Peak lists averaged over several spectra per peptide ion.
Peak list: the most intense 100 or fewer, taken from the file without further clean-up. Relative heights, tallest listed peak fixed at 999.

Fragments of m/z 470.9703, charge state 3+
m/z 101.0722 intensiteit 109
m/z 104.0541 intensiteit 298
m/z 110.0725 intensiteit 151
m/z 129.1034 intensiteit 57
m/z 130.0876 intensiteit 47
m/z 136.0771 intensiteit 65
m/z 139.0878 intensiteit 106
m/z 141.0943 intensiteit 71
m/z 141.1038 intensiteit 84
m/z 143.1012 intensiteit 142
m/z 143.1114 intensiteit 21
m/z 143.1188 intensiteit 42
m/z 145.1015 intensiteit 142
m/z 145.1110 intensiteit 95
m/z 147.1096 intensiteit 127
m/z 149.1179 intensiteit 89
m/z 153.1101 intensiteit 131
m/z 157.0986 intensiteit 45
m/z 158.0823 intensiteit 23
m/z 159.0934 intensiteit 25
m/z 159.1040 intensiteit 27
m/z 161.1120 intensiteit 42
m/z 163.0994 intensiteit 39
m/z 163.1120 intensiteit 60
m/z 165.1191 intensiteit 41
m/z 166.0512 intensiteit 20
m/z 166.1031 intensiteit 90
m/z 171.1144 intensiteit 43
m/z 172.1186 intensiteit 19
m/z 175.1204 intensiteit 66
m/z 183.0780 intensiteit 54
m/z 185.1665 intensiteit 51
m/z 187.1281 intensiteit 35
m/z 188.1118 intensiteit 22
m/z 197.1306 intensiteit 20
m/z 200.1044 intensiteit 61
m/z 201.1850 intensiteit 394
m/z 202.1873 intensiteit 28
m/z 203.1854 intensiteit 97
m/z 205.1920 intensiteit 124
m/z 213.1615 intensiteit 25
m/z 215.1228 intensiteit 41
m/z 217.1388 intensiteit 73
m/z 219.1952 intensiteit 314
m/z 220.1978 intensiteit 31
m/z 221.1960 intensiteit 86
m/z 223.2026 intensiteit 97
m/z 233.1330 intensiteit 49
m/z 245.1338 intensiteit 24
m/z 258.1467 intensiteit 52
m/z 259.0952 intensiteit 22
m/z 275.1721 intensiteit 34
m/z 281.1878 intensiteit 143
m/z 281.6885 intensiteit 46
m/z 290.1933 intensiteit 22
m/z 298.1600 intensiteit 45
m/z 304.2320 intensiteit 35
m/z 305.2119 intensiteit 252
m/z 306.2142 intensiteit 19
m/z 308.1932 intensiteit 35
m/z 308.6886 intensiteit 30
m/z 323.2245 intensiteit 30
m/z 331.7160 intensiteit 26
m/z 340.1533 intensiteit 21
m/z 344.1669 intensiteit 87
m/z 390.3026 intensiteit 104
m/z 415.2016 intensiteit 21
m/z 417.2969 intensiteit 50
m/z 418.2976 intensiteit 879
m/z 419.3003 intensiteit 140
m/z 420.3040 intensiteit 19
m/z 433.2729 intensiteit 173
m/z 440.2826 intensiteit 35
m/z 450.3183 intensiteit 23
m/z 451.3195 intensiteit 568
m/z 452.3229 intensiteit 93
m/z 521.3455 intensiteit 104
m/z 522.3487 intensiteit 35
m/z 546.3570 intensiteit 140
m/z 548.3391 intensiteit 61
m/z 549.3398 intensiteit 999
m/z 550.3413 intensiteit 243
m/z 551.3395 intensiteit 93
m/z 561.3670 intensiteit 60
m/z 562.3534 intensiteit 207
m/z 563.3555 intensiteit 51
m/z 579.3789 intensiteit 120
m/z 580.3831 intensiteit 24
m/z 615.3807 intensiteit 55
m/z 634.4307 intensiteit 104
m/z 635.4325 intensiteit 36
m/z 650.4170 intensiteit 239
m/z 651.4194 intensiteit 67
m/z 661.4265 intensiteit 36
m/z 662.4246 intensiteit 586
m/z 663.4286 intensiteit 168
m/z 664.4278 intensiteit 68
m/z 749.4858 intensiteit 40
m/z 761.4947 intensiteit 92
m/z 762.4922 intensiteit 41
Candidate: (+304.21)-IMLVAQK(+304.21)
Confidence: very strong, 99%
Modifications: an iTRAQ 8-plex tag on the N-terminus and an iTRAQ 8-plex tag on K7
Monoisotopic mass: 1409.8890 Da
From protein: Lon protease (lon, P0A9M0)
Assigned peaks: 101.0722 is immonium Q; 104.0541 is immonium M; 143.1188 is internal VA-CO; 171.1144 is internal VA; 185.1665 is internal LV-CO; 200.1044 is internal AQ; 213.1615 is internal LV; 217.1388 is internal ML-CO; 245.1338 is internal ML; 290.1933 is y2 2+; 305.2119 is whole tag; 306.2142 is whole tag iso1; 390.3026 is a1; 418.2976 is b1; 419.3003 is b1 iso1; 420.3040 is b1 iso2; 451.3195 is y1; 452.3229 is y1 iso1; 521.3455 is a2; 522.3487 is a2 iso1; 549.3398 is b2; 550.3413 is b2 iso1; 551.3395 is b2 iso2; 561.3670 is y2-H2O; 562.3534 is y2-NH3; 563.3555 is y2-NH3 iso1; 579.3789 is y2; 580.3831 is y2 iso1; 634.4307 is a3; 635.4325 is a3 iso1; 650.4170 is y3; 651.4194 is y3 iso1; 662.4246 is b3; 663.4286 is b3 iso1; 664.4278 is b3 iso2; 749.4858 is y4; 761.4947 is b4; 762.4922 is b4 iso1

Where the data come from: The biological material was derived from Escherichia coli. Precursors were fragmented using HCD.